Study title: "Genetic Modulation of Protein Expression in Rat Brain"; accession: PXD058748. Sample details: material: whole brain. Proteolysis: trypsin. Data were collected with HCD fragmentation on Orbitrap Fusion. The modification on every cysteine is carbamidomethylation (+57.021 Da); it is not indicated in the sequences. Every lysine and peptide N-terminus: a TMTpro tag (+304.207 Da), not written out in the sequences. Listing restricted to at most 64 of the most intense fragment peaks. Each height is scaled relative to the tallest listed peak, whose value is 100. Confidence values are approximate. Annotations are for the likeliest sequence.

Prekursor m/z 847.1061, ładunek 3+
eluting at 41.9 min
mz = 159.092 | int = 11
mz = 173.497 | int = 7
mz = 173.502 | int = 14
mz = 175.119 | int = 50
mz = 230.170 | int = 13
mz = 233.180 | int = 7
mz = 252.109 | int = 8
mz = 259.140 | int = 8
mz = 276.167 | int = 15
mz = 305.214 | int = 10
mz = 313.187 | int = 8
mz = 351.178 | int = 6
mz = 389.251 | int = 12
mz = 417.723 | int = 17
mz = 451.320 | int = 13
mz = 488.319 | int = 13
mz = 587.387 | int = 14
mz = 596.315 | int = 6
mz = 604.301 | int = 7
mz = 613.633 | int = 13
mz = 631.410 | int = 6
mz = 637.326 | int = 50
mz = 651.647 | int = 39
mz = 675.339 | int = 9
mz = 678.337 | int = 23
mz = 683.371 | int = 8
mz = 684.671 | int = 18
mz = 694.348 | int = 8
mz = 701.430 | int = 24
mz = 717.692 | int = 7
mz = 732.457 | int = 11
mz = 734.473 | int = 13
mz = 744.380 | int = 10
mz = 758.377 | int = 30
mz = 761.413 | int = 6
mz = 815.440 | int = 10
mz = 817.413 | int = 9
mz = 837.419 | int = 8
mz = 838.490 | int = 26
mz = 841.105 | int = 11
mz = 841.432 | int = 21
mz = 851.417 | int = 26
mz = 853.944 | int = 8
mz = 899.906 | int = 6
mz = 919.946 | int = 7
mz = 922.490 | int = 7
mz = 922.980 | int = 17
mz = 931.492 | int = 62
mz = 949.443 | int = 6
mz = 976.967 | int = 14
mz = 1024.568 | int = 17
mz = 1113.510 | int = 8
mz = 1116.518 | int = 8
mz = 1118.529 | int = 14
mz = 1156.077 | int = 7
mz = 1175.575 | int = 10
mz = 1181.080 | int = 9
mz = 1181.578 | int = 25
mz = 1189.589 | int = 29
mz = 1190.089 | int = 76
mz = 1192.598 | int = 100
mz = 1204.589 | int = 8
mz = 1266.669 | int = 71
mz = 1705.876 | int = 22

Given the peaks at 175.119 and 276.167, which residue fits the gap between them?
gap=101.048; residue=threonine (T); residue mass=101.048

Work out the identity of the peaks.
1266.669 = y10; 931.492 = b6; 175.119 = y1; 637.326 = b9^2+; 758.377 = b11^2+; 838.490 = y7; 851.417 = b12^2+; 701.430 = y6; 678.337 = b4; 1705.876 = y14; 841.432 = precursor-17^3+; 922.980 = y15-17^2+; 417.723 = b5^2+; 1024.568 = y8; 276.167 = y2; 976.967 = b14^2+; 587.387 = y5; 488.319 = y4; 389.251 = y3; 841.105 = precursor-18^3+; 159.092 = immonium W; 305.214 = intact tag; 817.413 = b5-17; 694.348 = b10^2+; 252.109 = int(HN); 313.187 = int(NVV); 259.140 = y2-17; 919.946 = b13^2+; 922.490 = y15-18^2+; 351.178 = int(HNV)

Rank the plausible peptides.
GNSDRPLNDNQWHNVVITR, probability 0.99

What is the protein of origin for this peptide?
Neurexin-3 (Nrxn3, Q07310), residues 947 to 965 (not unique: other genes encoding it, 1).